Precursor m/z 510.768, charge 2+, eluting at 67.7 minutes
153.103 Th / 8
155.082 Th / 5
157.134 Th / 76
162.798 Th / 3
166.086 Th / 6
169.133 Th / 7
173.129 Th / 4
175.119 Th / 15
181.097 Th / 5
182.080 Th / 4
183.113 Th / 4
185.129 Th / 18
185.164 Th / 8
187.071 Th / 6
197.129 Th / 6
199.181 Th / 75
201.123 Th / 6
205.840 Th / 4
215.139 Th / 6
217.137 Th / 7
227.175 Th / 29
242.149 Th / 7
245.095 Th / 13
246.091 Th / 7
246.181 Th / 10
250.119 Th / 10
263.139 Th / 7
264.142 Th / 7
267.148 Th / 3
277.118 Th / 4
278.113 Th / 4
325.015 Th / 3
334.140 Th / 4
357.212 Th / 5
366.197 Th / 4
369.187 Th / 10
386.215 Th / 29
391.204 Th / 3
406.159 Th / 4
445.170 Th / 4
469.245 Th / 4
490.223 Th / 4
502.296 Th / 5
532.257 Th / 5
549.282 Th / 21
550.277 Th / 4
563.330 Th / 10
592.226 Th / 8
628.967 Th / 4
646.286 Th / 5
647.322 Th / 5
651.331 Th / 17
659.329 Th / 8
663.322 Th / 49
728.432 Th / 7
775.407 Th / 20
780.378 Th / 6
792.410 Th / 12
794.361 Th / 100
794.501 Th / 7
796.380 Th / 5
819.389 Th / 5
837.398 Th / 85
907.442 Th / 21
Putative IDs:
  LLMNYPNR (confident)
PTMs: none
Molecular formula: C45H73N13O12S
Calculated monoisotopic mass: 1019.5222 Da
Bonds covered: 6 of 7
From protein: GGDEF domain-containing protein (aq_387, O66708)
Taxon: Aquifex aeolicus
Neutral mass: 1019.521 Da
Order not fixed by the main ion series: P6-N7
Ion assignments:
175.119: y1
199.181: a2
227.175: b2
246.091: int MN
250.119: int NY-CO
278.113: int NY
369.187: y3-NH3
386.215: y3
532.257: y4-NH3
549.282: y4
663.322: y5
794.361: y6
907.442: y7

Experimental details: organism=Aquifex aeolicus. Sample details: strain: VF5; material: cells; medium: SME mineral medium with thiosulfate under H2/CO2; time: late exponential phase; extract: total protein extract (5% SDS), S-Trap digestion. Proteolysis: trypsin. Data were collected with HCD fragmentation on Q Exactive.